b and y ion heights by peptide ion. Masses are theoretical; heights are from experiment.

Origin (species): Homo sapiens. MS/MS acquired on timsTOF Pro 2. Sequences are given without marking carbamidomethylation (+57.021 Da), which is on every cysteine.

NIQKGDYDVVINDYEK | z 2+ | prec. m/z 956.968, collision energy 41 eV
```text
[356.193,90] <b_3>
[484.288,90] <b_4>
[656.336,80] <b_6>
[668.289,42] <y_5>
[781.373,88] <y_6>
[819.400,90] <b_7>
[880.441,100] <y_7>
[979.509,17] <y_8>
[1033.495,75] <b_9>
[1094.536,80] <y_9>
[1257.600,83] <y_10>
```

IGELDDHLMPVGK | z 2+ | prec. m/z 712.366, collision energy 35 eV
```text
[300.155,60] <b_3>
[303.203,100] <y_3>
[400.255,58] <y_4>
[413.239,24] <b_4>
[528.266,65] <b_5>
[531.296,40] <y_5>
[643.293,55] <b_6>
[644.380,32] <y_6>
[780.352,53] <b_7>
[893.436,43] <b_8>
[896.466,40] <y_8>
[1011.493,8] <y_9>
[1024.477,9] <b_9>
[1220.598,19] <b_11>
[1277.620,22] <b_12>
[1310.641,18] <y_12>
```

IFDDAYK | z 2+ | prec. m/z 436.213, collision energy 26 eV
```text
[261.160,9] <b_2>
[310.176,8] <y_2>
[376.187,11] <b_3>
[381.213,13] <y_3>
[496.240,13] <y_4>
[562.251,5] <b_5>
[611.267,35] <y_5>
[758.336,100] <y_6>
```

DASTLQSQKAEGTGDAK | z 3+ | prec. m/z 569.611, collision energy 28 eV
```text
[274.103,7] <b_3>
[274.637,10] <y_6^2>
[333.177,9] <y_3>
[375.151,13] <b_4>
[390.198,13] <y_4>
[438.725,15] <y_9^2>
[488.235,16] <b_5>
[491.246,12] <y_5>
[502.754,9] <y_10^2>
[515.762,9] <b_10^2>
[546.270,23] <y_11^2>
[548.267,24] <y_6>
[580.283,8] <b_11^2>
[610.299,54] <y_12^2>
[616.294,7] <b_6>
[659.318,10] <b_13^2>
[666.841,34] <y_13^2>
[677.310,8] <y_7>
[687.828,19] <b_14^2>
[703.326,10] <b_7>
[717.365,37] <y_14^2>
[748.347,25] <y_8>
[760.881,100] <y_15^2>
[796.400,13] <y_16^2>
[831.384,10] <b_8>
[876.442,9] <y_9>
[1004.501,4] <y_10>
[1030.516,7] <b_10>
[1091.533,8] <y_11>
[1159.559,4] <b_11>
[1219.591,7] <y_12>
```